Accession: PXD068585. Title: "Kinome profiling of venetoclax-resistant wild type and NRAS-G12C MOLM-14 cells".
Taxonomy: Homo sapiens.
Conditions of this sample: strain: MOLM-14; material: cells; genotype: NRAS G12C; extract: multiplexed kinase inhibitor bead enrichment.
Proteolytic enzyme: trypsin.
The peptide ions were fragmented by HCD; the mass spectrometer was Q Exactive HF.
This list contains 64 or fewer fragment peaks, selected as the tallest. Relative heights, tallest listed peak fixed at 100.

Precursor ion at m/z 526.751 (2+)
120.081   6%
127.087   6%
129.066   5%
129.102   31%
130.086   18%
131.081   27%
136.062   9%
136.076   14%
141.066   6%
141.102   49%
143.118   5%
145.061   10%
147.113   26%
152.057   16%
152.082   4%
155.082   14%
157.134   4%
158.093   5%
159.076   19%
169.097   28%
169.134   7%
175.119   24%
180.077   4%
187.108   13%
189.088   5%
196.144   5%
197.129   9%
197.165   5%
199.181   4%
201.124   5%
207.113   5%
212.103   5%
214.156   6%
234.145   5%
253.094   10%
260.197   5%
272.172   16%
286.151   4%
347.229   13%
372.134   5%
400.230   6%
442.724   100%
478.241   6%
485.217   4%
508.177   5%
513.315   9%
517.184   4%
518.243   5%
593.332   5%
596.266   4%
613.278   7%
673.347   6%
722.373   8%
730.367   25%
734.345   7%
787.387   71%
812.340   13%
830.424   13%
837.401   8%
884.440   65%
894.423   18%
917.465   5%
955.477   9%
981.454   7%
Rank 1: ASGDEM(ox)VSLK
Estimated confidence: 99%
Modifications: oxidation on M6
Formula: C42H73N11O18S
Calculated mass: 1051.4856 Da
Bond coverage: 8 of 9
Protein: Heat shock protein HSP 90-alpha (HSP90AA1, P07900)
Organism: Homo sapiens
Cleavage: one end was not made by the enzyme
Residues the ladder does not order: M6-V7
Identified fragments:
- y1-H2O, 129.102
- y1-NH3, 130.086
- a2, 131.081
- b2-H2O, 141.066
- y1, 147.113
- b2, 159.076
- y2, 260.197
- y3, 347.229
- y5, 593.332
- y6, 722.373
- y8-CH4SO, 830.424
- y7, 837.401
- y8, 894.423
- y9, 981.454